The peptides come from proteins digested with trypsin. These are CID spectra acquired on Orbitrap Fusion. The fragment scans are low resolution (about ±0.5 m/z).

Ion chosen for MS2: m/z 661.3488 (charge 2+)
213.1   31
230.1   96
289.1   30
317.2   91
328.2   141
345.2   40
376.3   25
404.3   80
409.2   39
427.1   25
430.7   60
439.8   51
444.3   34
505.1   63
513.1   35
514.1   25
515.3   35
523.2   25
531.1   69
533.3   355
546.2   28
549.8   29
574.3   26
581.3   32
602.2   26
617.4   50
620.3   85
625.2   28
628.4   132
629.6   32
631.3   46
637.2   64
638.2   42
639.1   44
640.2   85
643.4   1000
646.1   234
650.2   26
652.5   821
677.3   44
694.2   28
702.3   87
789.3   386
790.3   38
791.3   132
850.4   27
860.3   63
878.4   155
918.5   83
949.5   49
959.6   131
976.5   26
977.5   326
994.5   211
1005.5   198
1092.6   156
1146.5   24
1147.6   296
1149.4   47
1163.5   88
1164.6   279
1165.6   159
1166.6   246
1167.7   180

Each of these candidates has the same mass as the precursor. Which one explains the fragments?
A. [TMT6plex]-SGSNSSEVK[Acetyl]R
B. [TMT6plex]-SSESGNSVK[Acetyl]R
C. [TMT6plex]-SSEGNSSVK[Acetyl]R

Candidate B: [TMT6plex]-SSESGNSVK[Acetyl]R.

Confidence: 0.99
Assignments:
a1 289.1
b1 317.2
y2-NH3 328.2
y2 345.2
a2 376.3
b2 404.3
y3 444.3
b3-H2O 515.3
b3 533.3
b4-H2O 602.2
b4 620.3
parent-H2O++ 652.5
b5 677.3
y6 702.3
y7 789.3
y7 M+1 790.3
b6 791.3
a7 850.4
b7-H2O 860.3
b7 878.4
y8 918.5
a8 949.5
b8 977.5
y9 1005.5
b9 1147.6